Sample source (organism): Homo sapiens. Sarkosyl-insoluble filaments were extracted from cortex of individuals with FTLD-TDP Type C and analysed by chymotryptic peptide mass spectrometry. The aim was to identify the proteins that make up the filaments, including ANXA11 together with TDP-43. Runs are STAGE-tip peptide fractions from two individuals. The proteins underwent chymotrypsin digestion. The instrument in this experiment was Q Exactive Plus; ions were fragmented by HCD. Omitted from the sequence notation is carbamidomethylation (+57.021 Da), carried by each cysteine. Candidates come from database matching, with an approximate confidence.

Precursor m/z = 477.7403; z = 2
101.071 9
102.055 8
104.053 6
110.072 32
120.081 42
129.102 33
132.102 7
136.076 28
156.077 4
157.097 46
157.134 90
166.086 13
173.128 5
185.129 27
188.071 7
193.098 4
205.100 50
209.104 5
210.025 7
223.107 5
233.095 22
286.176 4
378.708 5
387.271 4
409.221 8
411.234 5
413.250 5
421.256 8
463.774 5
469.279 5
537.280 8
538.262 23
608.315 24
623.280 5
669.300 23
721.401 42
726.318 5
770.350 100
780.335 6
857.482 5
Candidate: AITMERSF
Confidence: 99%
Source protein: Succinate--CoA ligase [ADP-forming] subunit beta, mitochondrial (SUCLA2, Q9P2R7); Position in protein: 170-177; Organism: Homo sapiens; Neutral mass: 953.466 Da; Order taken from the database: A1-I2, R6-S7
Fragment annotation: y1 = 166.086; y3 = 409.221; y4 = 538.262; y5 = 669.300; y6 = 770.350; b2 = 185.129; b3 = 286.176; a2 = 157.134; TM-CO internal = 205.100; TM internal = 233.095; Imm-E = 102.055; Imm-M = 104.053; Imm-F = 120.081